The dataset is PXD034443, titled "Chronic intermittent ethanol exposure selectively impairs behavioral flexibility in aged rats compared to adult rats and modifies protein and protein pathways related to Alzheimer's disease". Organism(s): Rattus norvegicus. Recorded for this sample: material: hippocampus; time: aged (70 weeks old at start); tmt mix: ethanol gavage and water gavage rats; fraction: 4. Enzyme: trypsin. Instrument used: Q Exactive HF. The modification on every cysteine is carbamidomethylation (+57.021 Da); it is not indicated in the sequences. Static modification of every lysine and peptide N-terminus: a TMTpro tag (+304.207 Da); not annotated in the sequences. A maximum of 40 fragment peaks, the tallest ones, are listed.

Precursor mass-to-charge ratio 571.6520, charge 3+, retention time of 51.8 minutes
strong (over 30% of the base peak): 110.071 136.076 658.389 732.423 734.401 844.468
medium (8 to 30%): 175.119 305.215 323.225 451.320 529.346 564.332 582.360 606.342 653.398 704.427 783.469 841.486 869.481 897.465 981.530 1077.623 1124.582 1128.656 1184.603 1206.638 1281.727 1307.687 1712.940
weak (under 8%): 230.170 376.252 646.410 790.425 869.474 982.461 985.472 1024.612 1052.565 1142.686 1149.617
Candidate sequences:
1. TTGPAHWELLQR [99%]
Modifications: only the fixed ones
Intensity explained: 57%
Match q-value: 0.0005
Peaks accounted for:
110.071 immonium H
175.119 y1
305.215 tag ion
529.346 y4
564.332 b3
658.389 y5
704.427 a5
732.423 b5
841.486 a6
844.468 y6
869.481 b6
981.530 y7
1052.565 y8
1149.617 y9
1184.603 b8
1206.638 y10
1307.687 y11
1712.940 prec